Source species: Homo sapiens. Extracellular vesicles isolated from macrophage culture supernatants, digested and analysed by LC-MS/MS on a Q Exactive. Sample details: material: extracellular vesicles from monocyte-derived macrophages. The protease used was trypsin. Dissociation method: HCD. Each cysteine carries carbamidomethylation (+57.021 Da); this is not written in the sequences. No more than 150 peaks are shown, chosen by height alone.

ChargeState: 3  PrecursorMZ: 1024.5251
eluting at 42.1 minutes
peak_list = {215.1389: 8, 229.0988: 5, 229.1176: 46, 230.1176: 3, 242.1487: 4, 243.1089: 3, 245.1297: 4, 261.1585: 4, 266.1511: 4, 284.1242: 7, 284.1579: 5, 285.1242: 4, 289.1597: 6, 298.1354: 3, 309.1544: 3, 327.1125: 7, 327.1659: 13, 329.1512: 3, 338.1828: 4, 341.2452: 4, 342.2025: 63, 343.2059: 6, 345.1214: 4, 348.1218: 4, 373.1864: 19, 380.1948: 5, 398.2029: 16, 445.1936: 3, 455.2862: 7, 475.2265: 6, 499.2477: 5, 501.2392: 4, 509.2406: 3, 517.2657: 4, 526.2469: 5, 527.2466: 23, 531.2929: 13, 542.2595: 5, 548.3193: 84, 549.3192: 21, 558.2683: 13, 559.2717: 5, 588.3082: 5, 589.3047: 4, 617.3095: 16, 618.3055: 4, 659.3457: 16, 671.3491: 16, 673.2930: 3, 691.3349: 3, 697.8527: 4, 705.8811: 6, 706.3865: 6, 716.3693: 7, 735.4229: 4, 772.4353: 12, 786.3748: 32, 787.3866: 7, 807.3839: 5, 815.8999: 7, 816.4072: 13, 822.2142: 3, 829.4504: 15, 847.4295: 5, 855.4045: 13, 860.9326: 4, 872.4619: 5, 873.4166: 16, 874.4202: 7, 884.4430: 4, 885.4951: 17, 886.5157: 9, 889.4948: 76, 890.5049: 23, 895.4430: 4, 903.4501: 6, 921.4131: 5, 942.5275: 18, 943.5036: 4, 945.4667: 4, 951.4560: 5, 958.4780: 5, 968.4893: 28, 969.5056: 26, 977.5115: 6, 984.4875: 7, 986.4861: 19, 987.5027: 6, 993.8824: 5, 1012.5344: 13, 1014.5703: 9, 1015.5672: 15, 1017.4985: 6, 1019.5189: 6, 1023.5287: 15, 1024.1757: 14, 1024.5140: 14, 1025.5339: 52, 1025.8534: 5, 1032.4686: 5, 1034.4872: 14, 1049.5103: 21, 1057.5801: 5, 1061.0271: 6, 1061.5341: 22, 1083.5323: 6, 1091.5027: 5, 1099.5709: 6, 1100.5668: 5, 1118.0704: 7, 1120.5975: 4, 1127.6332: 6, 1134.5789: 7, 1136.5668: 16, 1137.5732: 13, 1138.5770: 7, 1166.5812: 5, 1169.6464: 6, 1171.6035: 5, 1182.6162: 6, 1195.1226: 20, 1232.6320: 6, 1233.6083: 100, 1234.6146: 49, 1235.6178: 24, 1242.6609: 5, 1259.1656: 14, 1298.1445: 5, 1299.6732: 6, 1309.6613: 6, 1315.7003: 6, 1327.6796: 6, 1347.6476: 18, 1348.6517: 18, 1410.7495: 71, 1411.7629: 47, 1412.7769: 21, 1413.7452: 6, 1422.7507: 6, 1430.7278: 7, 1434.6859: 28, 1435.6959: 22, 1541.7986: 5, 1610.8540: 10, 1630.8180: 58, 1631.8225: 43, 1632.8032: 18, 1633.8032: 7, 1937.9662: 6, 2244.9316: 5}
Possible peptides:
  DILLPFQGQLDSIPVSNPSCPMIPLYR selected as M+1: 0.90
PTMs: only the fixed ones | Formula: C139H220N34O40S2 | Share of listed intensity explained: 48% | Protein: Carboxypeptidase M (CPM, P14384) | Organism: Homo sapiens | Neutral mass: 3070.553 Da (M+1 peak) | Stretches of unproven order: D1-I2, P5-Q9, L10-S12, P14-V15, P21-I23, P24-L25, Y26-R27
What each peak is: 229.0988 (int(PM)) | 229.1176 (b2+) | 242.1487 (int(QL)) | 245.1297 (int(PF)) | 266.1511 (y4-NH3++) | 284.1579 (int(PVS)) | 327.1125 (int(PSC-H2O)) | 338.1828 (y2+) | 342.2025 (b3+) | 343.2059 (b3+ 13C) | 345.1214 (int(PSC)) | 373.1864 (int(PFQ)) | 398.2029 (int(PVSN)) | 455.2862 (b4+) | 531.2929 (y4-NH3+) | 548.3193 (y4+) | 549.3192 (y4+ 13C) | 558.2683 (int(PFQGQ)) | 559.2717 (int(PFQGQ) 13C) | 617.3095 (y10++) | 671.3491 (int(PFQGQL)) | 807.3839 (y14-NH3++) | 815.8999 (y14++) | 816.4072 (y14++ 13C) | 872.4619 (y15++) | 889.4948 (y7+) | 890.5049 (y7+ 13C) | 1012.5344 (b9+) | 1049.5103 (y8+) | 1136.5668 (y9+) | 1137.5732 (y9+ 13C) | 1138.5770 (y9+ 13C2) | 1233.6083 (y10+) | 1234.6146 (y10+ 13C) | 1235.6178 (y10+ 13C2) | 1309.6613 (b12-H2O+) | 1327.6796 (b12+) | 1347.6476 (y11+) | 1348.6517 (y11+ 13C) | 1422.7507 (b13-H2O+) | 1434.6859 (y12+) | 1435.6959 (y12+ 13C) | 1630.8180 (y14+) | 1631.8225 (y14+ 13C)